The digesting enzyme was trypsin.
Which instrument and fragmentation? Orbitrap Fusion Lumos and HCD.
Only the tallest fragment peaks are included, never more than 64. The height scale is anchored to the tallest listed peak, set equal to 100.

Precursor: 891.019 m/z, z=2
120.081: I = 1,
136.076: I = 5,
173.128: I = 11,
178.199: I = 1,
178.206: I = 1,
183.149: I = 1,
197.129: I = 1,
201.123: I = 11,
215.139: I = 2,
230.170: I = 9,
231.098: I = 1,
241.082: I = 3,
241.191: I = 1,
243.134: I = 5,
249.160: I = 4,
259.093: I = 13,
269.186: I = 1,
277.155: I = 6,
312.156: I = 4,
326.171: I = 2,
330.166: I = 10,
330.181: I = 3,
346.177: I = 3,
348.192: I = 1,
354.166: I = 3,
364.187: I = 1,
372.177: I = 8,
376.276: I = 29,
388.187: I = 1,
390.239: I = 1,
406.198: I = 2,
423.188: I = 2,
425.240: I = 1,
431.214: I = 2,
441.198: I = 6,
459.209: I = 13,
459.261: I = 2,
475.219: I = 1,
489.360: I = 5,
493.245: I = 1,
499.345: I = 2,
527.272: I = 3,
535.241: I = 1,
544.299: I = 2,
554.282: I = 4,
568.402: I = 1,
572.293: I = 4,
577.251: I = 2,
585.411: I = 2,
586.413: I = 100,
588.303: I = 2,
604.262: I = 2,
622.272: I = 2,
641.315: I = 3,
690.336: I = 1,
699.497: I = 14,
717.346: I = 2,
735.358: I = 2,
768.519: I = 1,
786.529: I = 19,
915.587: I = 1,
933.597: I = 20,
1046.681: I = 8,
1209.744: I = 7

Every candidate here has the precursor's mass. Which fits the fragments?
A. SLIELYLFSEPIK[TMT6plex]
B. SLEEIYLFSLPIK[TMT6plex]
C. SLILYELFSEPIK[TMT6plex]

SLEEIYLFSLPIK[TMT6plex], choice B. b and y ions matched in the spectrum: 4 for A, 13 for B and 4 for C.

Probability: 99%
Ion assignments: 120.081 -> imm(F), 136.076 -> imm(Y), 173.128 -> a2, 201.123 -> b2, 215.139 -> internal-LE-CO, 230.170 -> intact tag, 231.098 -> internal-EE-CO, 241.082 -> internal-EE-H2O, 243.134 -> internal-LE, 249.160 -> internal-IY-CO, 259.093 -> internal-EE, 277.155 -> internal-IY, 312.156 -> b3-H2O, 330.166 -> b3, 330.181 -> internal-LFS-H2O, 348.192 -> internal-LFS, 354.166 -> internal-LEE-H2O, 372.177 -> internal-LEE, 376.276 -> y1, 388.187 -> internal-EIY-H2O, 390.239 -> internal-IYL, 406.198 -> internal-EIY, 431.214 -> a4, 441.198 -> b4-H2O, 459.209 -> b4, 489.360 -> y2, 535.241 -> internal-EEIY, 544.299 -> a5, 554.282 -> b5-H2O, 568.402 -> y3-H2O, 572.293 -> b5, 586.413 -> y3, 699.497 -> y4, 717.346 -> b6-H2O, 735.358 -> b6, 768.519 -> y5-H2O, 786.529 -> y5, 915.587 -> y6-H2O, 933.597 -> y6, 1046.681 -> y7, 1209.744 -> y8